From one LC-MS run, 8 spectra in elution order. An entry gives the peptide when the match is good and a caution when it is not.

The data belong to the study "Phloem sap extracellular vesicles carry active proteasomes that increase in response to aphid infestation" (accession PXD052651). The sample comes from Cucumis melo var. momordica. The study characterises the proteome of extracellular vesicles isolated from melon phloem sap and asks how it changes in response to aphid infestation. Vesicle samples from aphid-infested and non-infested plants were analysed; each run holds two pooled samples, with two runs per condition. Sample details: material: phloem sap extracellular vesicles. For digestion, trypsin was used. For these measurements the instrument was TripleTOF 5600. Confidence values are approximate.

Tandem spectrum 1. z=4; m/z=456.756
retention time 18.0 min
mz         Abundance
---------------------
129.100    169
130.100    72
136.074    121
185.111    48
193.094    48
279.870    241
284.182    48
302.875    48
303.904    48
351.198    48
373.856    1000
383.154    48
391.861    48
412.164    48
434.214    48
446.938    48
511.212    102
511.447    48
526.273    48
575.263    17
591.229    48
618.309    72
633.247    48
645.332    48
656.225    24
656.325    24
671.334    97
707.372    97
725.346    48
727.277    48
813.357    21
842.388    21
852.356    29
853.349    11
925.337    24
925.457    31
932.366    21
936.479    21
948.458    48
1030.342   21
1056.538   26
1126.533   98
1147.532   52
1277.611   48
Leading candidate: no reliable match

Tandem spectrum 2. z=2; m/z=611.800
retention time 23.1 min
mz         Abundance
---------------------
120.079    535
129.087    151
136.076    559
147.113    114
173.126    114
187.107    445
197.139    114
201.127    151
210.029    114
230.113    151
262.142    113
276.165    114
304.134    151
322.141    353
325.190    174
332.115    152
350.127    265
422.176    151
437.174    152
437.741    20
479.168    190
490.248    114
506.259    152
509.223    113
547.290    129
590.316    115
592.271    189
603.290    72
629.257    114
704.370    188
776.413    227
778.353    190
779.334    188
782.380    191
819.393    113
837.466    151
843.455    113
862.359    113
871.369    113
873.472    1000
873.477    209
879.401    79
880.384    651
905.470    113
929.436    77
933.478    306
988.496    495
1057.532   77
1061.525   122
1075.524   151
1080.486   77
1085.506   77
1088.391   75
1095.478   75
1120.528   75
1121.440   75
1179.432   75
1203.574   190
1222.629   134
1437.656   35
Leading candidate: FSDPSVQSDIK
Assignment confidence: 0.90
Ions assigned: 120.08 [imm(F)], 147.11 [y1], 322.14 [a3], 590.32 [y5], 603.29 [precursor-NH3^2], 776.41 [y7], 873.47 [y8], 988.50 [y9], 1057.53 [y10-H2O], 1075.52 [y10]

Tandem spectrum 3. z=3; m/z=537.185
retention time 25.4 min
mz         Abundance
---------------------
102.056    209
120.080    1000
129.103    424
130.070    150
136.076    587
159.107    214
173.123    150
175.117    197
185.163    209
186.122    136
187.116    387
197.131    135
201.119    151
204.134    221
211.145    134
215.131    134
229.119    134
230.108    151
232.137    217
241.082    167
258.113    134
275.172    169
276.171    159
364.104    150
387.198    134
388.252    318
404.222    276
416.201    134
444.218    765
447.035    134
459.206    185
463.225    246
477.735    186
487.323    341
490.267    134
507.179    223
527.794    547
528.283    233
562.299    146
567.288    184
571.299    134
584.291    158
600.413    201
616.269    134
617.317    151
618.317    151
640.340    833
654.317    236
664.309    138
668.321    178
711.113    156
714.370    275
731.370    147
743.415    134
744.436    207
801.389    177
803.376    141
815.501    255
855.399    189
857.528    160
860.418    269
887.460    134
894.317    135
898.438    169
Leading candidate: none found

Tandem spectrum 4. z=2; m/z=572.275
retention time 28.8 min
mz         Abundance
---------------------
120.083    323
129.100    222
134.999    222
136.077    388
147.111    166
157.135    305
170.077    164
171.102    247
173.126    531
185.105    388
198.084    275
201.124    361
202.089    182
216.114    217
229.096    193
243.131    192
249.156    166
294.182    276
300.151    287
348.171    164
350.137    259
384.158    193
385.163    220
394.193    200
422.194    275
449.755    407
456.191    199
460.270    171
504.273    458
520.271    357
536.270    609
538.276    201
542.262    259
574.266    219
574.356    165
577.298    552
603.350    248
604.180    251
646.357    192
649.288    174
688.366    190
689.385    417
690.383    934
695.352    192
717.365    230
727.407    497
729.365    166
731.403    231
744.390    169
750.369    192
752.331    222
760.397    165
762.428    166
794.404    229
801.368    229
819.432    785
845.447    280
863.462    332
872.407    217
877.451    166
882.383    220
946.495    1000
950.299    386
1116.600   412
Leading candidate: no peptide assigned

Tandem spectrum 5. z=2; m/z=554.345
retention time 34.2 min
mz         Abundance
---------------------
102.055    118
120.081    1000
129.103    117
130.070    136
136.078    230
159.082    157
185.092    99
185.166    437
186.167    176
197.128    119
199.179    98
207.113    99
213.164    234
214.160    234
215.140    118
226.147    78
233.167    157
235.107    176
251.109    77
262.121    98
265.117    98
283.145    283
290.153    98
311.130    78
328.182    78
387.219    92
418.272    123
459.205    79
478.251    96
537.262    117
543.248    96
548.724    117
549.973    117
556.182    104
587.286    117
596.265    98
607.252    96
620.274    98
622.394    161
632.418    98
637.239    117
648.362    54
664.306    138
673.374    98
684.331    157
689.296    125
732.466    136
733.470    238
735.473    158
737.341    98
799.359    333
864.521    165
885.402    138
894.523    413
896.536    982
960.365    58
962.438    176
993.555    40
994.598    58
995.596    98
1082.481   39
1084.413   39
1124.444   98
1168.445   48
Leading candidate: not identified

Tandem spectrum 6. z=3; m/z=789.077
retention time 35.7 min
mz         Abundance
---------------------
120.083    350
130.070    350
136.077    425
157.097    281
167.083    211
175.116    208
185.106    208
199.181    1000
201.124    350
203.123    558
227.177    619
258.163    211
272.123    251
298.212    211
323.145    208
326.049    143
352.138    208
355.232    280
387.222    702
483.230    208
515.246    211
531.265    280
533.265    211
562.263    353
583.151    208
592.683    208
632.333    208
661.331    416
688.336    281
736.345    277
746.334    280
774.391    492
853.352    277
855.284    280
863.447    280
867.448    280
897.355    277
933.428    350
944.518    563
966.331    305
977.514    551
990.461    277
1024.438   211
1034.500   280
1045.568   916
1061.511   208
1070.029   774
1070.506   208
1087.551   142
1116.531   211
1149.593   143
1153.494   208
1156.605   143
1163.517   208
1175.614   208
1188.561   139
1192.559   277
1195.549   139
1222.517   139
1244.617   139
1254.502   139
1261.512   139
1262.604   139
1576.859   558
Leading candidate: LLAYNNKDM(ox)LQTGLIVGGWDK
Assignment confidence: 0.90
Ions assigned: 136.08 [imm(Y)], 199.18 [a2], 227.18 [b2], 298.21 [b3], 531.27 [b9-H2O^2], 562.26 [y5], 661.33 [y6], 944.52 [y9], 1034.50 [y18^2], 1045.57 [y10], 1061.51 [b9-H2O], 1070.03 [y19^2], 1156.61 [y11-NH3]

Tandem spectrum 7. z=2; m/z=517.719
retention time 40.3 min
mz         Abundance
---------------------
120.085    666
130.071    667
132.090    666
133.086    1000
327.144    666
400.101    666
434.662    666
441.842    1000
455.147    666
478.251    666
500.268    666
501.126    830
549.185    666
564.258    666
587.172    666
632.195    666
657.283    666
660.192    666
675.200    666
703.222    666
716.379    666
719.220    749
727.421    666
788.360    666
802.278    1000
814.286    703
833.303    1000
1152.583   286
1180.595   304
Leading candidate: not identified

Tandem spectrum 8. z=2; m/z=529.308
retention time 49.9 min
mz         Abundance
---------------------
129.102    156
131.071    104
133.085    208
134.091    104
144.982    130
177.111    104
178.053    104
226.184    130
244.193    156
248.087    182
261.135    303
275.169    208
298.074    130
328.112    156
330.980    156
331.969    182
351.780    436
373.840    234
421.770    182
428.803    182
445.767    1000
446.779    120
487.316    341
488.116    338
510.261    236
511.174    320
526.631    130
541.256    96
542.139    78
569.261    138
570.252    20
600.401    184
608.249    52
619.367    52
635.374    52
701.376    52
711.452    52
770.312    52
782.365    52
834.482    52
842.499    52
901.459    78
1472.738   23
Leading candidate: none found